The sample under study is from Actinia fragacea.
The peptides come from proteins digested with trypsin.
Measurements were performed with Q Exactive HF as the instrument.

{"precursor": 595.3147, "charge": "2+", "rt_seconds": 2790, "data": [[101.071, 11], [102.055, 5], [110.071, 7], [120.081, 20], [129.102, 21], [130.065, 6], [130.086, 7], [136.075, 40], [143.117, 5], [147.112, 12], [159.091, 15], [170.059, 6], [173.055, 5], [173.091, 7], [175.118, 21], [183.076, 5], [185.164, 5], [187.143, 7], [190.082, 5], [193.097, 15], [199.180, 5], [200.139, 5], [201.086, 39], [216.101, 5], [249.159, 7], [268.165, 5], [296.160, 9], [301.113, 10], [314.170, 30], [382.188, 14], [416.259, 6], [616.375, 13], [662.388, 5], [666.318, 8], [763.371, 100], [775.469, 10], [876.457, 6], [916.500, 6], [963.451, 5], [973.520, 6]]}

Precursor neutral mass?
Computed: 1188.615 Da. Method: (m/z − 1.00728) × 2.

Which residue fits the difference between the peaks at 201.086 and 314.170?
Gap: 113.084 | Match: leucine or isoleucine (L/I) | Residue mass: 113.084

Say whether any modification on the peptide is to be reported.
No.

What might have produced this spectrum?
{"EALIPGGVYDR": "99%"}

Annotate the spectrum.
175.12	y1
666.32	y6
763.37	y7
382.19	y7(2+)
876.46	y8
201.09	b2
314.17	b3
183.08	b2-H2O
296.16	b3-H2O
102.06	a1
173.09	a2
268.17	internal IPG
136.08	immonium Y

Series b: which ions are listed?
b2 and b3.

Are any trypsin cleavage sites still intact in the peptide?
No, none.